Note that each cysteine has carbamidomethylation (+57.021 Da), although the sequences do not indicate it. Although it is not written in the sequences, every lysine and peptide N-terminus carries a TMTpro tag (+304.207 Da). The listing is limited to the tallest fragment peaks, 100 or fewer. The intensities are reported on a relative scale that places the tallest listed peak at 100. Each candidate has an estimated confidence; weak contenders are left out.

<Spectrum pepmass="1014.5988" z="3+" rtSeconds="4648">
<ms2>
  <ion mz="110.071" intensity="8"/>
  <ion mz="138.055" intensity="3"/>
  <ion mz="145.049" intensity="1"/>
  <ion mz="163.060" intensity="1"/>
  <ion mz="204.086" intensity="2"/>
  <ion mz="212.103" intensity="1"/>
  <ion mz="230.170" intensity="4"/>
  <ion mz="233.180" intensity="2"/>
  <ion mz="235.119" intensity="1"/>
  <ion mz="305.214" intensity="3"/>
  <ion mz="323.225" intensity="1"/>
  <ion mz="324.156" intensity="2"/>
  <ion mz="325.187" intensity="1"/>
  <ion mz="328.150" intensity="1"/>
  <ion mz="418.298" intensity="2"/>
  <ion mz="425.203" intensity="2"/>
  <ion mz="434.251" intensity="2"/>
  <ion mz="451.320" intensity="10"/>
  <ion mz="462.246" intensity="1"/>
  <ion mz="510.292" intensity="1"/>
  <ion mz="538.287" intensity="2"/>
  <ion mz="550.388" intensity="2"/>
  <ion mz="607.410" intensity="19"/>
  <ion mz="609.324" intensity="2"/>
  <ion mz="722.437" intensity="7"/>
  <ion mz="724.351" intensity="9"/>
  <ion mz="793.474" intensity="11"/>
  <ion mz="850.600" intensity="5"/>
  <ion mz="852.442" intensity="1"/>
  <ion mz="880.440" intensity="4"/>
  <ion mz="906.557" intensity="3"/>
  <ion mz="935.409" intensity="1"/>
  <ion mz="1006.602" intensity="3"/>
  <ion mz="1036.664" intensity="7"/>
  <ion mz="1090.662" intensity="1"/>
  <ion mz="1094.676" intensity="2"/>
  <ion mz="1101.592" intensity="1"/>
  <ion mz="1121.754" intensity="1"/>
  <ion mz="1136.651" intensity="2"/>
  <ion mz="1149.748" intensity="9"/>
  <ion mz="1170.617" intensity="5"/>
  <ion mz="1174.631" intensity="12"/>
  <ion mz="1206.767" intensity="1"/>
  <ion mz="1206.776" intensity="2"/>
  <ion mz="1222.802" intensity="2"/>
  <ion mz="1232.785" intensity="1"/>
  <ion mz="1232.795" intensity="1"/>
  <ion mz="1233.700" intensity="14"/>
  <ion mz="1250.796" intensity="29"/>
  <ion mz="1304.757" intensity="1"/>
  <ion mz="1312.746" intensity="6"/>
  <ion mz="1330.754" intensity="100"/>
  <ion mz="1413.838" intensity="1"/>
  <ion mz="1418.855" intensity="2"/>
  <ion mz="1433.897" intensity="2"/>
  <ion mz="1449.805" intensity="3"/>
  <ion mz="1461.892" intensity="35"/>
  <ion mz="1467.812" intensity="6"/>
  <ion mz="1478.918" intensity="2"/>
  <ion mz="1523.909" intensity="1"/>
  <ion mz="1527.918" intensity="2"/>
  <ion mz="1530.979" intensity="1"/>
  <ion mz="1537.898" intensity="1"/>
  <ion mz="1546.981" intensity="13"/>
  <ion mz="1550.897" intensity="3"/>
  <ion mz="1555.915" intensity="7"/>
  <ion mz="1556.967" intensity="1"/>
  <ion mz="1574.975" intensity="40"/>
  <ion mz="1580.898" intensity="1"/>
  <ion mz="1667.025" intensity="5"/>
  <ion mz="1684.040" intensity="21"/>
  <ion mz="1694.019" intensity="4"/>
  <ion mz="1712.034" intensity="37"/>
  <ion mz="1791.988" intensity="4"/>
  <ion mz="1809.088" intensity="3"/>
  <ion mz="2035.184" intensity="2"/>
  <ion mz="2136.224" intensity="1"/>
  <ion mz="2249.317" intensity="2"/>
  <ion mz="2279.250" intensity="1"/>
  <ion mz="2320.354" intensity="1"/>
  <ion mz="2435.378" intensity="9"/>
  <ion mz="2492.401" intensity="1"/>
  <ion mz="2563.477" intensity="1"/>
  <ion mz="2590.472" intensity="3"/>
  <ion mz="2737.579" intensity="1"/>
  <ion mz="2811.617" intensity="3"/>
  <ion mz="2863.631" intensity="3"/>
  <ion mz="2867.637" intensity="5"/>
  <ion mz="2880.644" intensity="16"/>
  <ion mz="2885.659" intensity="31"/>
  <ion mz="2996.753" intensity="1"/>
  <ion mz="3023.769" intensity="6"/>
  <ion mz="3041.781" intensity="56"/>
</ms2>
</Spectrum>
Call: LKGELTPNLHPPETIADGVK [0.99]
Molecular formula: C119[13C]21H232N28[15N]6O39; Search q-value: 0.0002; Protein: Serine racemase (Srr, Q76EQ0); Species: Rattus norvegicus; Neutral mass: 3040.775 Da; Order taken from the database: G3-E4, P7-N8
Ions assigned:
mz,ion
110.071,imm H
212.103,int(PN)
235.119,int(HP)
305.214,whole tag
324.156,int(PPE)
325.187,int(PNL)
328.150,int(PET)
418.298,b1
425.203,int(PPET)
451.320,y1
462.246,int(PNLH)
538.287,int(PPETI)
550.388,y2
607.410,y3
609.324,int(PPETIA)
722.437,y4
793.474,y5
850.600,b2
906.557,y6
1036.664,b4
1121.754,a5
1136.651,y8
1149.748,b5
1222.802,a6
1232.785,b6-H2O
1233.700,y9
1250.796,b6
1312.746,y19++
1330.754,y10
1433.897,a8
1449.805,y11-H2O
1461.892,b8
1467.812,y11
1546.981,a9
1556.967,b9-H2O
1574.975,b9
1580.898,y12
1684.040,a10
1694.019,b10-H2O
1712.034,b10
1791.988,y14
1809.088,b11
2035.184,b13
2136.224,b14
2249.317,b15
2320.354,b16
2435.378,b17
2492.401,b18
3041.781,prec

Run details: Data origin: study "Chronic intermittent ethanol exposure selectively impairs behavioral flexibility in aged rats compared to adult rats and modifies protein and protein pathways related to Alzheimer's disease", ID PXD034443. This sample is of Rattus norvegicus origin. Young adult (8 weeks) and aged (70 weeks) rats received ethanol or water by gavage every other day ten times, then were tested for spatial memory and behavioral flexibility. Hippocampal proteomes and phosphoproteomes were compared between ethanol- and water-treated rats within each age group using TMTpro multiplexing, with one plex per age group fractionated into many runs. Sample conditions: material: hippocampus; time: young adult (8 weeks old at start); tmt mix: ethanol gavage and water gavage rats; fraction: 9. Proteolysis was carried out with trypsin. These spectra were measured on Q Exactive HF.